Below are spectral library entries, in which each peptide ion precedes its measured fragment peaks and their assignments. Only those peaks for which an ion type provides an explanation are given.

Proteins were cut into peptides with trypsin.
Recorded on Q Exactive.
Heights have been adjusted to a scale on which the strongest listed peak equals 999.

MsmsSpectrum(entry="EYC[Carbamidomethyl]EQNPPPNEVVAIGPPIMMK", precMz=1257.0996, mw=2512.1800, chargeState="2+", productMz=[290.080, 365.220, 406.208, 418.140, 435.134, 438.200, 453.145, 535.251, 537.267, 619.332, 634.321, 636.336, 716.385, 773.405, 824.286, 886.487, 957.533, 1056.588, 1155.661, 1495.802, 1496.793, 1592.862, 1689.905], rel=[100, 23, 18, 75, 140, 74, 48, 60, 55, 24, 66, 33, 327, 615, 26, 137, 150, 111, 47, 75, 85, 424, 999], ann=["internal-C[Carbamidomethyl]E", "internal-IGPP", "internal-NPPP", "internal-C[Carbamidomethyl]EQ", "b3-18", "internal-PPNE", "b3", "internal-PPPNE", "internal-PPNEV", "y5", "internal-PPPNEV", "internal-PPNEVV", "y6", "y7", "b6", "y8", "y9", "y10", "y11", "y14", "y14 iso1", "y15", "y16"])
Conf.: 99%